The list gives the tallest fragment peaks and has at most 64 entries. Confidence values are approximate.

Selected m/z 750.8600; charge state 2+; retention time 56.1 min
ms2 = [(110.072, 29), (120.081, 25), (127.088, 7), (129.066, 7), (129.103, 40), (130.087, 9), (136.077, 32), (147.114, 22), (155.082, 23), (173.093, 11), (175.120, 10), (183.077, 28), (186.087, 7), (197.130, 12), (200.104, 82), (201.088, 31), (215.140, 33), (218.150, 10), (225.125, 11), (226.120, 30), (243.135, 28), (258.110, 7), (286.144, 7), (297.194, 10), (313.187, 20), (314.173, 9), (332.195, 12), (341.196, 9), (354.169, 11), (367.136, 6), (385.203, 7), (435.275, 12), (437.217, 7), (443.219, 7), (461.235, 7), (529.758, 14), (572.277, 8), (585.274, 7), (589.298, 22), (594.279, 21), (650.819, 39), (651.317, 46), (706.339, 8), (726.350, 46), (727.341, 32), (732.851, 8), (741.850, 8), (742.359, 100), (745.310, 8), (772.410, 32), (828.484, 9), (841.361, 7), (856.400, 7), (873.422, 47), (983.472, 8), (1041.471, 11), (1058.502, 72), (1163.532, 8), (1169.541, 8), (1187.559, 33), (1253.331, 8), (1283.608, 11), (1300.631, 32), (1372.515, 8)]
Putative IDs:
- AQ[+0.9840]LEGQFHQENAK (0.55)
- AQLEGQFHQENAK via the M+1 peak (0.40)
Either deamidation, or the instrument picked a heavier isotope.
Protein: KN motif and ankyrin repeat domain-containing protein 4 (KANK4, Q5T7N3)
Position in protein: 392-404
Protein's organism: Homo sapiens
Identified fragments (first sequence):
110.072 immonium H
120.081 immonium F
129.103 y1-H2O
130.087 y1-NH3
147.114 y1
173.093 a2
183.077 b2-H2O
186.087 int. GQ
201.088 b2
215.140 int. Q[+0.9840]L-CO
218.150 y2
243.135 int. Q[+0.9840]L
258.110 int. QE
314.173 b3
332.195 y3
437.217 y7++
443.219 b4
461.235 y4
529.758 y9++
572.277 y5-NH3
585.274 b10++
589.298 y5
594.279 y10++
650.819 y11++
651.317 y11++ M+1
706.339 y12-H2O++
726.350 y6
741.850 parent-H2O++
742.359 parent-NH3++
856.400 y7-NH3
873.422 y7
983.472 y8-H2O
1041.471 y9-NH3
1058.502 y9
1169.541 b10
1187.559 y10
1283.608 y11-NH3
1300.631 y11

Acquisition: Sample organism: Homo sapiens. Fragmentation was carried out by HCD.